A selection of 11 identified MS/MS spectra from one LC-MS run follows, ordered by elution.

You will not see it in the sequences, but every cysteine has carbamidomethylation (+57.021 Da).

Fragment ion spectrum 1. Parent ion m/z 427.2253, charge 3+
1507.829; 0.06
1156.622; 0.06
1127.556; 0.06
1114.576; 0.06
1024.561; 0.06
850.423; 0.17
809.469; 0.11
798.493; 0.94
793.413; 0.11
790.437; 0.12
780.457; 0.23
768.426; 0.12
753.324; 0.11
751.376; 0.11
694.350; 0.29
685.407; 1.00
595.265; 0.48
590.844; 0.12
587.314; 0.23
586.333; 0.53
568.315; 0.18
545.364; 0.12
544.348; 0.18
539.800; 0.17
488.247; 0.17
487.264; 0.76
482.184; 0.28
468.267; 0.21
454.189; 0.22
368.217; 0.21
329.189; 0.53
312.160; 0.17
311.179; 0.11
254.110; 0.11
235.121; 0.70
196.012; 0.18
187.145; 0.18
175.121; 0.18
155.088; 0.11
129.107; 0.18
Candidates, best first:
#1 SCPHIVVGTPGR: 0.99
Mods: only the fixed ones; Matched intensity: 63%
Peak annotations:
1507.829; 0.06 [unassigned]
1156.622; 0.06 [unassigned]
1127.556; 0.06 [unassigned]
1114.576; 0.06 [unassigned]
1024.561; 0.06 [unassigned]
850.423; 0.17 [b8]
809.469; 0.11 [unassigned]
798.493; 0.94 [y8]
793.413; 0.11 [b7]
790.437; 0.12 [unassigned]
780.457; 0.23 [unassigned]
768.426; 0.12 [unassigned]
753.324; 0.11 [unassigned]
751.376; 0.11 [unassigned]
694.350; 0.29 [unassigned]
685.407; 1.00 [y7]
595.265; 0.48 [b5]
590.844; 0.12 [unassigned]
587.314; 0.23 [unassigned]
586.333; 0.53 [y6]
568.315; 0.18 [y6-H2O]
545.364; 0.12 [unassigned]
544.348; 0.18 [unassigned]
539.800; 0.17 [unassigned]
488.247; 0.17 [unassigned]
487.264; 0.76 [y5]
482.184; 0.28 [b4]
468.267; 0.21 [y9++]
454.189; 0.22 [a4]
368.217; 0.21 [unassigned]
329.189; 0.53 [y3]
312.160; 0.17 [unassigned]
311.179; 0.11 [unassigned]
254.110; 0.11 [unassigned]
235.121; 0.70 [internal PH]
196.012; 0.18 [unassigned]
187.145; 0.18 [unassigned]
175.121; 0.18 [y1]
155.088; 0.11 [unassigned]
129.107; 0.18 [unassigned]

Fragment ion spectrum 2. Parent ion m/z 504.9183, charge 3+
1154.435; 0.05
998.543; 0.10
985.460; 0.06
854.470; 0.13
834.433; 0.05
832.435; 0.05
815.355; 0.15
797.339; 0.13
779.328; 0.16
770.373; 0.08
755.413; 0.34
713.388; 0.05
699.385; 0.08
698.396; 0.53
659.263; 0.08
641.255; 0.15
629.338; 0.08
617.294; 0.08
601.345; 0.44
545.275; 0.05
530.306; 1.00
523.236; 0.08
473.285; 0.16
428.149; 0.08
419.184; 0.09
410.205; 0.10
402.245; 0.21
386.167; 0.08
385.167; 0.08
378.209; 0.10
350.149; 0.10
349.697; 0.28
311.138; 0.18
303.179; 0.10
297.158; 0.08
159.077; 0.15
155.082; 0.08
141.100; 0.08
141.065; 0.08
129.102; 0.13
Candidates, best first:
#1 GESGPSGSVGPAGAVGAR: 0.99
Mods: none; Matched intensity: 67%
Peak annotations:
1154.435; 0.05 [unassigned]
998.543; 0.10 [y12]
985.460; 0.06 [unassigned]
854.470; 0.13 [unassigned]
834.433; 0.05 [unassigned]
832.435; 0.05 [unassigned]
815.355; 0.15 [b10]
797.339; 0.13 [b10-H2O]
779.328; 0.16 [unassigned]
770.373; 0.08 [unassigned]
755.413; 0.34 [y9]
713.388; 0.05 [unassigned]
699.385; 0.08 [unassigned]
698.396; 0.53 [y8]
659.263; 0.08 [b8]
641.255; 0.15 [b8-H2O]
629.338; 0.08 [unassigned]
617.294; 0.08 [unassigned]
601.345; 0.44 [y7]
545.275; 0.05 [unassigned]
530.306; 1.00 [y6]
523.236; 0.08 [unassigned]
473.285; 0.16 [y5]
428.149; 0.08 [unassigned]
419.184; 0.09 [unassigned]
410.205; 0.10 [unassigned]
402.245; 0.21 [y4]
386.167; 0.08 [unassigned]
385.167; 0.08 [unassigned]
378.209; 0.10 [y9++]
350.149; 0.10 [unassigned]
349.697; 0.28 [y8++]
311.138; 0.18 [unassigned]
303.179; 0.10 [y3]
297.158; 0.08 [internal PAGA]
159.077; 0.15 [a2]
155.082; 0.08 [internal GP]
141.100; 0.08 [unassigned]
141.065; 0.08 [unassigned]
129.102; 0.13 [unassigned]

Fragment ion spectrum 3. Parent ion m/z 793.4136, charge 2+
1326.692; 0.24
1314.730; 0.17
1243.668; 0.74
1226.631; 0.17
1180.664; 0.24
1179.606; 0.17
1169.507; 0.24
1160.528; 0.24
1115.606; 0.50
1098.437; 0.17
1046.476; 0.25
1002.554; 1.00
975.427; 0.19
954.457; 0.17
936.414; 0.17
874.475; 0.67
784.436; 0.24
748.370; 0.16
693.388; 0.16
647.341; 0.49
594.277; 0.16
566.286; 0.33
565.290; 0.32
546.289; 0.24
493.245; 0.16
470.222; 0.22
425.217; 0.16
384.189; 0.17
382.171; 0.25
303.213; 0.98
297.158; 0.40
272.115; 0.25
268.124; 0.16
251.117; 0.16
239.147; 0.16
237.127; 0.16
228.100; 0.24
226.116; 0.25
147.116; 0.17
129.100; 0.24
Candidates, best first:
#1 EAAAGALQNITAGDKR: 0.99
Mods: none; Matched intensity: 41%
Peak annotations:
1326.692; 0.24 [unassigned]
1314.730; 0.17 [y13]
1243.668; 0.74 [y12]
1226.631; 0.17 [y12-NH3]
1180.664; 0.24 [unassigned]
1179.606; 0.17 [unassigned]
1169.507; 0.24 [unassigned]
1160.528; 0.24 [unassigned]
1115.606; 0.50 [y10]
1098.437; 0.17 [unassigned]
1046.476; 0.25 [unassigned]
1002.554; 1.00 [unassigned]
975.427; 0.19 [unassigned]
954.457; 0.17 [unassigned]
936.414; 0.17 [unassigned]
874.475; 0.67 [y8]
784.436; 0.24 [unassigned]
748.370; 0.16 [unassigned]
693.388; 0.16 [y14++]
647.341; 0.49 [y6]
594.277; 0.16 [unassigned]
566.286; 0.33 [b7-H2O]
565.290; 0.32 [unassigned]
546.289; 0.24 [y5]
493.245; 0.16 [unassigned]
470.222; 0.22 [unassigned]
425.217; 0.16 [unassigned]
384.189; 0.17 [unassigned]
382.171; 0.25 [b5-H2O]
303.213; 0.98 [y2]
297.158; 0.40 [unassigned]
272.115; 0.25 [unassigned]
268.124; 0.16 [unassigned]
251.117; 0.16 [unassigned]
239.147; 0.16 [unassigned]
237.127; 0.16 [unassigned]
228.100; 0.24 [unassigned]
226.116; 0.25 [unassigned]
147.116; 0.17 [unassigned]
129.100; 0.24 [unassigned]

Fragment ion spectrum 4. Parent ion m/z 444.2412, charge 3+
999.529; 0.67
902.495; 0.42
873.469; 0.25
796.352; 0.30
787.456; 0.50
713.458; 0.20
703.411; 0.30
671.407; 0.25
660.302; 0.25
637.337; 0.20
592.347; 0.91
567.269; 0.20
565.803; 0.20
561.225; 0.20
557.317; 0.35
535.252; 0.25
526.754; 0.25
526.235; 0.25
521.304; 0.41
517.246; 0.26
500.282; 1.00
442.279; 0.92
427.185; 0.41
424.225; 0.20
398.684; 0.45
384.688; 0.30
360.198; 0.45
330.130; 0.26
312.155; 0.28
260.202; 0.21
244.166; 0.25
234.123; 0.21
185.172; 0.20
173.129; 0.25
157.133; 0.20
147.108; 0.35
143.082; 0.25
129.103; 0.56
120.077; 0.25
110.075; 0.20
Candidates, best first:
#1 ISMPDVDLKGQK: 0.90
Mods: none; Matched intensity: 34%
Peak annotations:
999.529; 0.67 [b9]
902.495; 0.42 [y8]
873.469; 0.25 [unassigned]
796.352; 0.30 [unassigned]
787.456; 0.50 [unassigned]
713.458; 0.20 [unassigned]
703.411; 0.30 [unassigned]
671.407; 0.25 [unassigned]
660.302; 0.25 [unassigned]
637.337; 0.20 [unassigned]
592.347; 0.91 [unassigned]
567.269; 0.20 [unassigned]
565.803; 0.20 [y10++]
561.225; 0.20 [unassigned]
557.317; 0.35 [unassigned]
535.252; 0.25 [unassigned]
526.754; 0.25 [unassigned]
526.235; 0.25 [b5-H2O]
521.304; 0.41 [unassigned]
517.246; 0.26 [unassigned]
500.282; 1.00 [y9++]
442.279; 0.92 [y4-H2O]
427.185; 0.41 [internal PDVD]
424.225; 0.20 [unassigned]
398.684; 0.45 [unassigned]
384.688; 0.30 [unassigned]
360.198; 0.45 [unassigned]
330.130; 0.26 [unassigned]
312.155; 0.28 [unassigned]
260.202; 0.21 [unassigned]
244.166; 0.25 [unassigned]
234.123; 0.21 [unassigned]
185.172; 0.20 [unassigned]
173.129; 0.25 [a2]
157.133; 0.20 [unassigned]
147.108; 0.35 [unassigned]
143.082; 0.25 [unassigned]
129.103; 0.56 [y1-H2O]
120.077; 0.25 [unassigned]
110.075; 0.20 [unassigned]

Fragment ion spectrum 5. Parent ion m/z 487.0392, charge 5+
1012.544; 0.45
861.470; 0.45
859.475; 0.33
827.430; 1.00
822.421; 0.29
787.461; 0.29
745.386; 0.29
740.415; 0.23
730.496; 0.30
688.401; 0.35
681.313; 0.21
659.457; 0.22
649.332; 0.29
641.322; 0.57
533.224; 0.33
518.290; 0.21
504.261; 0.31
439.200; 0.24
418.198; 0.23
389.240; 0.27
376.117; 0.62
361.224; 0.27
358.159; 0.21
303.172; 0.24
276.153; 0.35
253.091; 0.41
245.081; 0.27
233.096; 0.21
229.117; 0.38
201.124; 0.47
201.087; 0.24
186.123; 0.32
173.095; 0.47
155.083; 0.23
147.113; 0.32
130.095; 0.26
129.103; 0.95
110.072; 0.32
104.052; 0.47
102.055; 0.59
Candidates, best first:
#1 AEMEDLVSSKDDVGKSVHDLEK: 0.90
Mods: none; Matched intensity: 51%
Peak annotations:
1012.544; 0.45 [y9]
861.470; 0.45 [unassigned]
859.475; 0.33 [unassigned]
827.430; 1.00 [y7]
822.421; 0.29 [y15++]
787.461; 0.29 [unassigned]
745.386; 0.29 [unassigned]
740.415; 0.23 [unassigned]
730.496; 0.30 [unassigned]
688.401; 0.35 [unassigned]
681.313; 0.21 [unassigned]
659.457; 0.22 [unassigned]
649.332; 0.29 [unassigned]
641.322; 0.57 [y5]
533.224; 0.33 [unassigned]
518.290; 0.21 [unassigned]
504.261; 0.31 [y4]
439.200; 0.24 [unassigned]
418.198; 0.23 [unassigned]
389.240; 0.27 [y3]
376.117; 0.62 [internal MED]
361.224; 0.27 [unassigned]
358.159; 0.21 [internal EDL]
303.172; 0.24 [unassigned]
276.153; 0.35 [y2]
253.091; 0.41 [unassigned]
245.081; 0.27 [unassigned]
233.096; 0.21 [unassigned]
229.117; 0.38 [unassigned]
201.124; 0.47 [unassigned]
201.087; 0.24 [b2]
186.123; 0.32 [unassigned]
173.095; 0.47 [a2]
155.083; 0.23 [unassigned]
147.113; 0.32 [y1]
130.095; 0.26 [unassigned]
129.103; 0.95 [y1-H2O]
110.072; 0.32 [Imm-H]
104.052; 0.47 [Imm-M]
102.055; 0.59 [Imm-E]

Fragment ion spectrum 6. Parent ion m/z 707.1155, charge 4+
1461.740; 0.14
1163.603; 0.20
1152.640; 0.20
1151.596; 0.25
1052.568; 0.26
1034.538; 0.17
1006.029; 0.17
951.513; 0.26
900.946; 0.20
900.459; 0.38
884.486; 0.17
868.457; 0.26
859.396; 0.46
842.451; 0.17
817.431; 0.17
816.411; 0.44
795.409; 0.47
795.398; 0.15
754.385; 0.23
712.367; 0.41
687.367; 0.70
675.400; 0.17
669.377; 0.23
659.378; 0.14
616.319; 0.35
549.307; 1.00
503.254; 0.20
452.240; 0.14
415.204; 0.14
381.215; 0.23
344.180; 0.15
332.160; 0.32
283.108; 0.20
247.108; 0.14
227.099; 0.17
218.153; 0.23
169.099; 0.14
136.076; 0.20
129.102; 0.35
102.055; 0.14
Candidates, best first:
#1 SGKTELAEPIAVRPTSETVM(+15.99)YPAYAK: 0.90
Mods: oxidation on M20; Matched intensity: 63%
Peak annotations:
1461.740; 0.14 [unassigned]
1163.603; 0.20 [unassigned]
1152.640; 0.20 [unassigned]
1151.596; 0.25 [unassigned]
1052.568; 0.26 [unassigned]
1034.538; 0.17 [unassigned]
1006.029; 0.17 [unassigned]
951.513; 0.26 [unassigned]
900.946; 0.20 [unassigned]
900.459; 0.38 [y16++]
884.486; 0.17 [unassigned]
868.457; 0.26 [y16-CH4SO++]
859.396; 0.46 [y7]
842.451; 0.17 [unassigned]
817.431; 0.17 [unassigned]
816.411; 0.44 [b8]
795.409; 0.47 [y7-CH4SO]
795.398; 0.15 [unassigned]
754.385; 0.23 [unassigned]
712.367; 0.41 [y6]
687.367; 0.70 [b7]
675.400; 0.17 [unassigned]
669.377; 0.23 [unassigned]
659.378; 0.14 [a7]
616.319; 0.35 [b6]
549.307; 1.00 [y5]
503.254; 0.20 [b5]
452.240; 0.14 [unassigned]
415.204; 0.14 [unassigned]
381.215; 0.23 [y3]
344.180; 0.15 [internal TEL]
332.160; 0.32 [internal YPA]
283.108; 0.20 [unassigned]
247.108; 0.14 [unassigned]
227.099; 0.17 [unassigned]
218.153; 0.23 [y2]
169.099; 0.14 [internal PA]
136.076; 0.20 [Imm-Y]
129.102; 0.35 [y1-H2O]
102.055; 0.14 [Imm-E]

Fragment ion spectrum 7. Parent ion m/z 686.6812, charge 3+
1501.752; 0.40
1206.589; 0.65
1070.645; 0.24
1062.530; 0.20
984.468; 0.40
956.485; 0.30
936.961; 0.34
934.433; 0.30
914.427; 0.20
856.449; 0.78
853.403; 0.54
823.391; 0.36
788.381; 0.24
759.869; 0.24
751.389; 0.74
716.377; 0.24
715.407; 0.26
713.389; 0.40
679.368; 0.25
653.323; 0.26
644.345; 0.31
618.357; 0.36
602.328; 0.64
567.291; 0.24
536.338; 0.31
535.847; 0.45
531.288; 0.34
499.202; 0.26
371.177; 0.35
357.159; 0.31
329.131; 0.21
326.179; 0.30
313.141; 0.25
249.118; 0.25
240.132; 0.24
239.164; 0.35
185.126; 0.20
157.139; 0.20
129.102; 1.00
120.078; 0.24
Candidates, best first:
#1 VSCPIPVVSGKECEDIIR: 0.90
Mods: only the fixed ones; Matched intensity: 27%
Peak annotations:
1501.752; 0.40 [y13]
1206.589; 0.65 [y10]
1070.645; 0.24 [unassigned]
1062.530; 0.20 [y8]
984.468; 0.40 [unassigned]
956.485; 0.30 [unassigned]
936.961; 0.34 [unassigned]
934.433; 0.30 [y7]
914.427; 0.20 [unassigned]
856.449; 0.78 [y15++]
853.403; 0.54 [unassigned]
823.391; 0.36 [unassigned]
788.381; 0.24 [unassigned]
759.869; 0.24 [unassigned]
751.389; 0.74 [y13++]
716.377; 0.24 [unassigned]
715.407; 0.26 [unassigned]
713.389; 0.40 [unassigned]
679.368; 0.25 [unassigned]
653.323; 0.26 [y11++]
644.345; 0.31 [unassigned]
618.357; 0.36 [unassigned]
602.328; 0.64 [unassigned]
567.291; 0.24 [unassigned]
536.338; 0.31 [unassigned]
535.847; 0.45 [unassigned]
531.288; 0.34 [unassigned]
499.202; 0.26 [unassigned]
371.177; 0.35 [internal CPI]
357.159; 0.31 [unassigned]
329.131; 0.21 [b3-H2O]
326.179; 0.30 [unassigned]
313.141; 0.25 [unassigned]
249.118; 0.25 [unassigned]
240.132; 0.24 [unassigned]
239.164; 0.35 [unassigned]
185.126; 0.20 [unassigned]
157.139; 0.20 [unassigned]
129.102; 1.00 [unassigned]
120.078; 0.24 [unassigned]

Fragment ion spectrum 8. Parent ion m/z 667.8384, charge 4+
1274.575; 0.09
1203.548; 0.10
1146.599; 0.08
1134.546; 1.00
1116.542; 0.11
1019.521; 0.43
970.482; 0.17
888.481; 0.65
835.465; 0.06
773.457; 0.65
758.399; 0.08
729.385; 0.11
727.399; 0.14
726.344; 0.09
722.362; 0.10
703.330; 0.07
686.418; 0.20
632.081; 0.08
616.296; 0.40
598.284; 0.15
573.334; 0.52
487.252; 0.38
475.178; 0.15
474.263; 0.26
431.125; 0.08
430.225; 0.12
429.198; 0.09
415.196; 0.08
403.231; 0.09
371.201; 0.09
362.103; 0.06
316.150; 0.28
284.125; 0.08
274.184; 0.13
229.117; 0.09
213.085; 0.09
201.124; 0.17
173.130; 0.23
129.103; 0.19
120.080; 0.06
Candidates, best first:
#1 ADIEVKAPDVDIKAPDFDIEGPEGK: 0.90
Mods: none; Matched intensity: 31%; From protein: AHNAK nucleoprotein (A0A8C1ZV00)
Peak annotations:
1274.575; 0.09 [y12]
1203.548; 0.10 [y11]
1146.599; 0.08 [unassigned]
1134.546; 1.00 [unassigned]
1116.542; 0.11 [unassigned]
1019.521; 0.43 [unassigned]
970.482; 0.17 [b18++]
888.481; 0.65 [unassigned]
835.465; 0.06 [unassigned]
773.457; 0.65 [unassigned]
758.399; 0.08 [y14++]
729.385; 0.11 [y7]
727.399; 0.14 [b7]
726.344; 0.09 [unassigned]
722.362; 0.10 [unassigned]
703.330; 0.07 [unassigned]
686.418; 0.20 [unassigned]
632.081; 0.08 [unassigned]
616.296; 0.40 [y6]
598.284; 0.15 [y6-H2O]
573.334; 0.52 [unassigned]
487.252; 0.38 [y5]
475.178; 0.15 [unassigned]
474.263; 0.26 [unassigned]
431.125; 0.08 [unassigned]
430.225; 0.12 [y4]
429.198; 0.09 [b4]
415.196; 0.08 [unassigned]
403.231; 0.09 [unassigned]
371.201; 0.09 [unassigned]
362.103; 0.06 [unassigned]
316.150; 0.28 [y3-NH3]
284.125; 0.08 [internal APD]
274.184; 0.13 [unassigned]
229.117; 0.09 [unassigned]
213.085; 0.09 [unassigned]
201.124; 0.17 [unassigned]
173.130; 0.23 [unassigned]
129.103; 0.19 [y1-H2O]
120.080; 0.06 [Imm-F]

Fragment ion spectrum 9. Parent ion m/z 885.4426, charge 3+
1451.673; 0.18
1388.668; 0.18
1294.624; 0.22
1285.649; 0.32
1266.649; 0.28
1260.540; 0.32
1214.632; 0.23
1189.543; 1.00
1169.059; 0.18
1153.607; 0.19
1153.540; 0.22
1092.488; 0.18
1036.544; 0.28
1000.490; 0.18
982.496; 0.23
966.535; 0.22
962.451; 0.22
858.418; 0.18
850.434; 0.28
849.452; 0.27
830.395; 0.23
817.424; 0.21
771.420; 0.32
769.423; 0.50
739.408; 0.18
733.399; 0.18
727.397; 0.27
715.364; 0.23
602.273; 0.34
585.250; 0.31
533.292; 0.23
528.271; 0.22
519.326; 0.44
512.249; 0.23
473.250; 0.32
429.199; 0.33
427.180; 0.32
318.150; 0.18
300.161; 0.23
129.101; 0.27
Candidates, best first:
#1 ADIEVKAPDVDIKAPDFDIEGPDGK: 0.90
Mods: none; Matched intensity: 41%
Peak annotations:
1451.673; 0.18 [unassigned]
1388.668; 0.18 [y13]
1294.624; 0.22 [unassigned]
1285.649; 0.32 [unassigned]
1266.649; 0.28 [b12]
1260.540; 0.32 [unassigned]
1214.632; 0.23 [unassigned]
1189.543; 1.00 [y11]
1169.059; 0.18 [unassigned]
1153.607; 0.19 [unassigned]
1153.540; 0.22 [unassigned]
1092.488; 0.18 [y10]
1036.544; 0.28 [unassigned]
1000.490; 0.18 [unassigned]
982.496; 0.23 [unassigned]
966.535; 0.22 [unassigned]
962.451; 0.22 [unassigned]
858.418; 0.18 [y16++]
850.434; 0.28 [unassigned]
849.452; 0.27 [unassigned]
830.395; 0.23 [y8]
817.424; 0.21 [unassigned]
771.420; 0.32 [unassigned]
769.423; 0.50 [unassigned]
739.408; 0.18 [unassigned]
733.399; 0.18 [b14++]
727.397; 0.27 [b7]
715.364; 0.23 [y7]
602.273; 0.34 [y6]
585.250; 0.31 [y6-NH3]
533.292; 0.23 [unassigned]
528.271; 0.22 [b5]
519.326; 0.44 [unassigned]
512.249; 0.23 [unassigned]
473.250; 0.32 [unassigned]
429.199; 0.33 [b4]
427.180; 0.32 [internal PDVD]
318.150; 0.18 [unassigned]
300.161; 0.23 [b3]
129.101; 0.27 [unassigned]

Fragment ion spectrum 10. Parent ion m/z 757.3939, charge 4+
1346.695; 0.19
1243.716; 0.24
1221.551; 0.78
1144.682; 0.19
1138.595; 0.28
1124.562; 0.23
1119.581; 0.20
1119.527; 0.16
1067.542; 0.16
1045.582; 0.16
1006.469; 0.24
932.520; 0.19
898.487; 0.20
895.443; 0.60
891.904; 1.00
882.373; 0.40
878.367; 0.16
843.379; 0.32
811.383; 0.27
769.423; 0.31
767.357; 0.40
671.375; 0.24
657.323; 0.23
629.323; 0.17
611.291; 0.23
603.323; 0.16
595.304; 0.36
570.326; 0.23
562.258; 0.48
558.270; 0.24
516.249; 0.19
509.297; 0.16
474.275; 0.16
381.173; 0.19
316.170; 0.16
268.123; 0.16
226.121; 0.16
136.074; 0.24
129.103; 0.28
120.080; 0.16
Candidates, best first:
#1 AVGPEITKNDLVPAFQNLLKDCEAEVR: 0.90
Mods: only the fixed ones; Matched intensity: 18%
Peak annotations:
1346.695; 0.19 [y11]
1243.716; 0.24 [unassigned]
1221.551; 0.78 [unassigned]
1144.682; 0.19 [unassigned]
1138.595; 0.28 [b11]
1124.562; 0.23 [unassigned]
1119.581; 0.20 [unassigned]
1119.527; 0.16 [y9]
1067.542; 0.16 [unassigned]
1045.582; 0.16 [unassigned]
1006.469; 0.24 [y8]
932.520; 0.19 [unassigned]
898.487; 0.20 [unassigned]
895.443; 0.60 [y15++]
891.904; 1.00 [unassigned]
882.373; 0.40 [unassigned]
878.367; 0.16 [y7]
843.379; 0.32 [unassigned]
811.383; 0.27 [unassigned]
769.423; 0.31 [unassigned]
767.357; 0.40 [unassigned]
671.375; 0.24 [unassigned]
657.323; 0.23 [unassigned]
629.323; 0.17 [unassigned]
611.291; 0.23 [unassigned]
603.323; 0.16 [unassigned]
595.304; 0.36 [unassigned]
570.326; 0.23 [unassigned]
562.258; 0.48 [unassigned]
558.270; 0.24 [unassigned]
516.249; 0.19 [unassigned]
509.297; 0.16 [unassigned]
474.275; 0.16 [y4]
381.173; 0.19 [unassigned]
316.170; 0.16 [unassigned]
268.123; 0.16 [unassigned]
226.121; 0.16 [unassigned]
136.074; 0.24 [unassigned]
129.103; 0.28 [unassigned]
120.080; 0.16 [Imm-F]

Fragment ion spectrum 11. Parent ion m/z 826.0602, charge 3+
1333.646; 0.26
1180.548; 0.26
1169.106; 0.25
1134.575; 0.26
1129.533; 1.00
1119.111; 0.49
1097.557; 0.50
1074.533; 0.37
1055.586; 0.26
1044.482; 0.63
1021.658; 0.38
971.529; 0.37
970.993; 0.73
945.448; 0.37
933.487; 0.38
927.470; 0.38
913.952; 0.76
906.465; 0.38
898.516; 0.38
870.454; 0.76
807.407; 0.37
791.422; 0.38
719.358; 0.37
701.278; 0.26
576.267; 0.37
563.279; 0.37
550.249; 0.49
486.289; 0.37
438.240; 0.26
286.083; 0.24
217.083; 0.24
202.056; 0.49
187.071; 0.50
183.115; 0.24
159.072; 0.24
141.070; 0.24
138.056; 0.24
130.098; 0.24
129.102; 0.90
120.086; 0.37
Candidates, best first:
#1 AM(+15.99)GIM(+15.99)NSFVNDIFERIAGESSR: 0.90
Mods: oxidation on M2 and oxidation on M5; Matched intensity: 29%
Peak annotations:
1333.646; 0.26 [unassigned]
1180.548; 0.26 [unassigned]
1169.106; 0.25 [unassigned]
1134.575; 0.26 [y10-NH3]
1129.533; 1.00 [y20++]
1119.111; 0.49 [unassigned]
1097.557; 0.50 [unassigned]
1074.533; 0.37 [unassigned]
1055.586; 0.26 [unassigned]
1044.482; 0.63 [y18++]
1021.658; 0.38 [unassigned]
971.529; 0.37 [unassigned]
970.993; 0.73 [y17++]
945.448; 0.37 [unassigned]
933.487; 0.38 [unassigned]
927.470; 0.38 [unassigned]
913.952; 0.76 [y16++]
906.465; 0.38 [unassigned]
898.516; 0.38 [unassigned]
870.454; 0.76 [y15++]
807.407; 0.37 [unassigned]
791.422; 0.38 [unassigned]
719.358; 0.37 [y7]
701.278; 0.26 [unassigned]
576.267; 0.37 [unassigned]
563.279; 0.37 [unassigned]
550.249; 0.49 [unassigned]
486.289; 0.37 [unassigned]
438.240; 0.26 [y8++]
286.083; 0.24 [unassigned]
217.083; 0.24 [unassigned]
202.056; 0.49 [unassigned]
187.071; 0.50 [unassigned]
183.115; 0.24 [unassigned]
159.072; 0.24 [unassigned]
141.070; 0.24 [unassigned]
138.056; 0.24 [unassigned]
130.098; 0.24 [unassigned]
129.102; 0.90 [unassigned]
120.086; 0.37 [unassigned]

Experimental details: Sample organism: Cyprinus carpio. The sample: material: skin mucus; treatment: non-exposed control; group: non-exposed control. Digestion was done with trypsin. The data come from TripleTOF 5600.